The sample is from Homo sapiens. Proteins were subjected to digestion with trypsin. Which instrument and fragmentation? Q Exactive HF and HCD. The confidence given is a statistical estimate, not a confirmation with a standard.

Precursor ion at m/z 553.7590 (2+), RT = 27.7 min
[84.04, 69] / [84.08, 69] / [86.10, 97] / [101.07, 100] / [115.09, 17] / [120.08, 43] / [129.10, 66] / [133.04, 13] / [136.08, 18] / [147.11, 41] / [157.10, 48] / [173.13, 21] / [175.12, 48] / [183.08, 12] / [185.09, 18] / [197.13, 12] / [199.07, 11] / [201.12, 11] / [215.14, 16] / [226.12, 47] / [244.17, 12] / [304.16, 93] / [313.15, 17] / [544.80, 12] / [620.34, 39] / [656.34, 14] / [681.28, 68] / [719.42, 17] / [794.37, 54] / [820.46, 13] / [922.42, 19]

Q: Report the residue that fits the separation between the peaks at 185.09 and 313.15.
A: The gap is 128.06, which matches glutamine (Q), residue mass 128.06.

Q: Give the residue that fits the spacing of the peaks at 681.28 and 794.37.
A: The gap amounts to 113.09; the matching residue is leucine or isoleucine (L/I) at residue mass 113.08.

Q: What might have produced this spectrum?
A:
1) SPQIFDDER, 99%

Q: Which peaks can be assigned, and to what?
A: 84.04: imm. E-H2O; 86.10: imm. L/I; 101.07: imm. Q; 120.08: imm. F; 157.10: a2; 175.12: y1; 185.09: b2; 226.12: internal PQ; 304.16: y2; 313.15: b3; 681.28: y5; 794.37: y6; 922.42: y7

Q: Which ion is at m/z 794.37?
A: Peak m/z 794.37 -> y6: the last 6 residues (IFDDER), charge 1+.